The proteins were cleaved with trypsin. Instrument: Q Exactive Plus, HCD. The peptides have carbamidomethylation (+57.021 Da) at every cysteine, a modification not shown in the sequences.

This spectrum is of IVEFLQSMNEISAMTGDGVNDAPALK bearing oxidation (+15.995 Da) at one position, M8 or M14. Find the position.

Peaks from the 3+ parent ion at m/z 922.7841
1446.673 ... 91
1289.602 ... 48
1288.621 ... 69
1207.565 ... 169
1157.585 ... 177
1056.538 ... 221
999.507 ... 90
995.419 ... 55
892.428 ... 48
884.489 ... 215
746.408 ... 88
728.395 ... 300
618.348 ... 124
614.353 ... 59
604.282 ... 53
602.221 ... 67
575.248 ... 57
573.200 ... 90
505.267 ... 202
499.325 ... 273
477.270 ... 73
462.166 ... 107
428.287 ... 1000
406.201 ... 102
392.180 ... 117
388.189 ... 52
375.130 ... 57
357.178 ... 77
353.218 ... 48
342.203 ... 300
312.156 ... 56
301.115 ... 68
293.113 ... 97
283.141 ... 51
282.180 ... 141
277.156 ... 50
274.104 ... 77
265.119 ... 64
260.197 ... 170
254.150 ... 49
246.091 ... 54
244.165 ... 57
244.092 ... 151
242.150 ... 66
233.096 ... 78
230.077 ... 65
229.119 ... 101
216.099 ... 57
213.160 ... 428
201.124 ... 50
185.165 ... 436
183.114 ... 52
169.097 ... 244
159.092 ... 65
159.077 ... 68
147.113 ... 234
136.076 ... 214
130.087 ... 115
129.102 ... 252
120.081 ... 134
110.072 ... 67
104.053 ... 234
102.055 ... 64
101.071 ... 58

Judged by b10 at 1207.565 and y13 at 1288.621, the fit is to M8 and not to M14. The peptide is IVEFLQSM(ox)NEISAMTGDGVNDAPALK; the site is M8.

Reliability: very strong, 99%
Assignments:
* 101.071 = imm Q
* 102.055 = imm E
* 104.053 = imm M
* 120.081 = imm F
* 129.102 = y1-H2O
* 130.087 = y1-NH3
* 147.113 = y1
* 159.077 = internal SA
* 169.097 = internal AP
* 183.114 = internal IS-H2O
* 185.165 = a2
* 201.124 = internal IS
* 213.160 = b2
* 216.099 = internal QS
* 229.119 = internal VE
* 230.077 = internal ND
* 233.096 = internal MT
* 242.150 = internal LQ
* 244.092 = internal NE
* 260.197 = y2
* 274.104 = internal TGD
* 282.180 = internal PAL
* 301.115 = internal NDA
* 342.203 = b3
* 353.218 = internal APAL
* 357.178 = internal NEI
* 428.287 = y4
* 499.325 = y5
* 614.353 = y6
* 728.395 = y7
* 884.489 = y9
* 999.507 = y10
* 1056.538 = y11
* 1157.585 = y12
* 1207.565 = b10
* 1288.621 = y13